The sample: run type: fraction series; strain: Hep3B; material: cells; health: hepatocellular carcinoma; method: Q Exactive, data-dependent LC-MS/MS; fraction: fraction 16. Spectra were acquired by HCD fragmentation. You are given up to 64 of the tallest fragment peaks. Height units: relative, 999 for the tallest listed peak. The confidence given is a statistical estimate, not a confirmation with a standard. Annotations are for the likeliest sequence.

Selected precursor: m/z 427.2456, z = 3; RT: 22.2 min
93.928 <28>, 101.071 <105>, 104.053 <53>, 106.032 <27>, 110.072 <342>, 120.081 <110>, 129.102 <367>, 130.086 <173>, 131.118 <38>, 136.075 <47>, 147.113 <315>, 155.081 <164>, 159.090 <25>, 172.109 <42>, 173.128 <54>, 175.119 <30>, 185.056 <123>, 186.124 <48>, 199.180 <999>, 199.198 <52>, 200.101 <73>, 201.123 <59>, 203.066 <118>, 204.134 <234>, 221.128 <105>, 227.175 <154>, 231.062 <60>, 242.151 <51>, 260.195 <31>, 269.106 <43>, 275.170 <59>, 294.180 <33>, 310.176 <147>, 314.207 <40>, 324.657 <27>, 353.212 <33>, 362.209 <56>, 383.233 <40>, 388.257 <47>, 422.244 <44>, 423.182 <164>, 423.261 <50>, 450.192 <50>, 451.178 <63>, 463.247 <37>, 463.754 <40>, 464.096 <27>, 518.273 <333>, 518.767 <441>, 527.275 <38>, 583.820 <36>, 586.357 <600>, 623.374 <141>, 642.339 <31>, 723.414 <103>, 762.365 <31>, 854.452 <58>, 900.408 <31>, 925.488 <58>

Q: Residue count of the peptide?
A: Number of residues: 12.

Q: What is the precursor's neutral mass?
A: 1278.715 Da, the result of (m/z minus 1.00728) times 3.

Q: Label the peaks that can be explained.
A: 199.180 is a(2), 586.357 is y(6), 518.767 is y(10)-NH3^2, 129.102 is y(1)-H2O, 110.072 is imm. H, 518.273 is y(10)-H2O^2, 147.113 is y(1), 204.134 is y(2), 130.086 is y(1)-NH3, 227.175 is b(2), 101.071 is imm. Q, 723.414 is y(7), 200.101 is internal-QA, 275.170 is y(3), 854.452 is y(8), 925.488 is y(9), 362.209 is y(7)^2, 104.053 is imm. M, 242.151 is internal-IQ, 186.124 is y(2)-H2O, 388.257 is y(4), 269.106 is internal-MH, 172.109 is internal-QA-CO, 527.275 is y(10)^2, 463.247 is y(9)^2, 583.820 is y(11)^2, 353.212 is y(7)-H2O^2

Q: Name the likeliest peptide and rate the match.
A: LIQAMHPTLAGK
Conf.: very high
Runners-up: -

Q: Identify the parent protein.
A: Polyadenylate-binding protein 1 (PABPC1, P11940), residues 569 to 580; the same sequence is also encoded elsewhere (other genes: 1).

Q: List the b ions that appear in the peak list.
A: b2.

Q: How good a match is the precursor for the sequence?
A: The deviation from the calculated m/z of 427.2446 is +2.5 ppm.